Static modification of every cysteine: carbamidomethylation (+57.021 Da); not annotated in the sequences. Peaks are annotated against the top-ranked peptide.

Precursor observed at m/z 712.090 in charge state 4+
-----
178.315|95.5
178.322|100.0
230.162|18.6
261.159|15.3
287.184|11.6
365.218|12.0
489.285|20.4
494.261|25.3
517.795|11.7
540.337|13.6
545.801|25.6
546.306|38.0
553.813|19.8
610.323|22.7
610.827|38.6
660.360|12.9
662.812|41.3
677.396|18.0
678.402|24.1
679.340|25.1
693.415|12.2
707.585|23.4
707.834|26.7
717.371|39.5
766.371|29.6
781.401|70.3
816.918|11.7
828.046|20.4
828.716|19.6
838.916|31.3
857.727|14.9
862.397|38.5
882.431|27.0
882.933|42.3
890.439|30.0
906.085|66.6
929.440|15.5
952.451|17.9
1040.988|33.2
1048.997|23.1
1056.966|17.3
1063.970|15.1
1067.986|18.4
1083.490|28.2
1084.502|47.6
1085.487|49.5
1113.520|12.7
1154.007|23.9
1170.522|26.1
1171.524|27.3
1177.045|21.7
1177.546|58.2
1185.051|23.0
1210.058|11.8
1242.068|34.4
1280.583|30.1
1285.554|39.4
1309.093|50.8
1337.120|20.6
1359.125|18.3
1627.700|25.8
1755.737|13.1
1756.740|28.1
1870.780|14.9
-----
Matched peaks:
693.415,y6+
553.813,y11++
890.439,y17++
1048.997,y19++ +WM
1185.051,y22++ +QGS
862.397,y24+++ +SE
230.162,z2+ +VK
287.184,z3+ +G
540.337,z5+ +RP
677.396,z6+ +H
545.801,z11++
610.323,z12++ +E
717.371,z14++ +DV
781.401,z15++ +Q
838.916,z16++ +D
882.431,z17++ +S
1040.988,z19++ +WM
1084.502,z20++ +S
1177.045,z22++ +QG
828.046,z23+++ +E
261.159,b2+ +IF
365.218,c3+ +IFS
494.261,c4+ +E
679.340,c6+ +QG
766.371,c7+ +S
952.451,c8+ +W
1083.490,c9+ +M
1170.522,c10+ +S
1285.554,c11+ +D
1627.700,c14+ +QDV
1756.740,c15+ +E
1870.780,c17+ +GG
1056.966,c19++ +NK
1154.007,c21++ +GH
1280.583,c23++ +RP
1309.093,c24++ +G
906.085,c25+++ +V
678.402,z6+H+
1755.737,c15-H+
707.585,parent-H2O++++
707.834,parent-NH3++++
882.933,z17++ iso1
1171.524,c10+ iso1
1177.546,z22++ iso1
Top candidate: IFSEQGSWMSDQDVEGGNKGHRPGVK
Chance of being right: 0.99
Modified residues: none; Chemical formula: C121H185N37O41S; Bond coverage: 19 of 25

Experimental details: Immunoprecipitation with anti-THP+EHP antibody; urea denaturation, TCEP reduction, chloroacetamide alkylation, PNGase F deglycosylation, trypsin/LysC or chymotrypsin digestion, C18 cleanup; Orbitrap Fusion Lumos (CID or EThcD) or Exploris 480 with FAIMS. Conditions of this sample: organism: Homo sapiens; method: Orbitrap Fusion Lumos, trypsin digest, EThcD. Peptides were generated by digestion with trypsin. Fragmentation by EThcD.